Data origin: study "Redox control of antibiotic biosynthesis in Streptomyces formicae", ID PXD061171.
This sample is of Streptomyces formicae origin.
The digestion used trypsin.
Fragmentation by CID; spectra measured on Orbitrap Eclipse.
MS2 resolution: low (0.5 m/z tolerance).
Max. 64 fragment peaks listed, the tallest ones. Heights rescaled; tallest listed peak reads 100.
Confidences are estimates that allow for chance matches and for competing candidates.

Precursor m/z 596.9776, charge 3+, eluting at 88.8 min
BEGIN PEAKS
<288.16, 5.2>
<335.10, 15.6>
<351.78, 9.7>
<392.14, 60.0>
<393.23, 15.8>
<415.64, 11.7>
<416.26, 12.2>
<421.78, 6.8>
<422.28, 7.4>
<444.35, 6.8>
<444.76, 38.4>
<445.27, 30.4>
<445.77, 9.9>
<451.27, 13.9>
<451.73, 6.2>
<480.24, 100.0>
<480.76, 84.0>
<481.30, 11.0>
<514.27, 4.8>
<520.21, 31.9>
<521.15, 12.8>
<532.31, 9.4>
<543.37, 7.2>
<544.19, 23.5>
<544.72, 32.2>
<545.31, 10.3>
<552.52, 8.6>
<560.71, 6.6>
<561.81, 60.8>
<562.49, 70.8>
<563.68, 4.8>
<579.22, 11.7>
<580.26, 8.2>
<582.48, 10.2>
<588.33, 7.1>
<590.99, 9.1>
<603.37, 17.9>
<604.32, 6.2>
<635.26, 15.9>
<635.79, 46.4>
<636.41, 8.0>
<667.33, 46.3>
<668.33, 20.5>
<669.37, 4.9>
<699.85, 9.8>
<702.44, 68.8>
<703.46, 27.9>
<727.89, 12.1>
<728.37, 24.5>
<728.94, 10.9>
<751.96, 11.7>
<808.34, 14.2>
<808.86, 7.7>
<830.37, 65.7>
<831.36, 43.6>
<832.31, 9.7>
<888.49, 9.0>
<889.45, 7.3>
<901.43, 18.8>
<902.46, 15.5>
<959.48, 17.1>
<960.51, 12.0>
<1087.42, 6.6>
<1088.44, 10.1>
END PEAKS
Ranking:
1. [TMTpro]-NIAVWAYFQGC[Carbamidomethyl]R, probability 0.99
Mods: a TMTpro tag on the N-terminus and carbamidomethylation on C11 | Calculated mass: 1787.9102 Da | Mass error: +0.4 ppm | Cleavages seen: 9 of 11 | From protein: FAD-binding protein (KY5_6674, A0A291QJE3) | Protein's organism: Streptomyces formicae | Observed mass: 1787.911 Da | Stretches of unproven order: N1-I2, C11-R12
Peaks accounted for:
| m/z | ion |
|---|---|
| 480.24 | b6++ |
| 702.44 | b4 |
| 830.37 | y6 |
| 561.81 | b7++ |
| 392.14 | y3 |
| 635.79 | b8++ |
| 667.33 | y5 |
| 831.36 | y6 isotope |
| 444.76 | b5++ |
| 544.72 | y8++ |
| 520.21 | y4 |
| 703.46 | b4 isotope |
| 728.37 | b10++ |
| 668.33 | y5 isotope |
| 901.43 | y7 |
| 603.37 | b3 |
| 959.48 | b6 |
| 393.23 | y3 isotope |
| 335.10 | y2 |
| 451.27 | y7++ |
| 521.15 | y4 isotope |
| 960.51 | b6 isotope |
| 415.64 | y6++ |
| 699.85 | b9++ |
| 532.31 | b2 |
| 590.99 | precursor-H2O+++ |
| 888.49 | b5 |
| 1087.42 | y8 |
| 604.32 | b3 isotope |
| 514.27 | b2-H2O |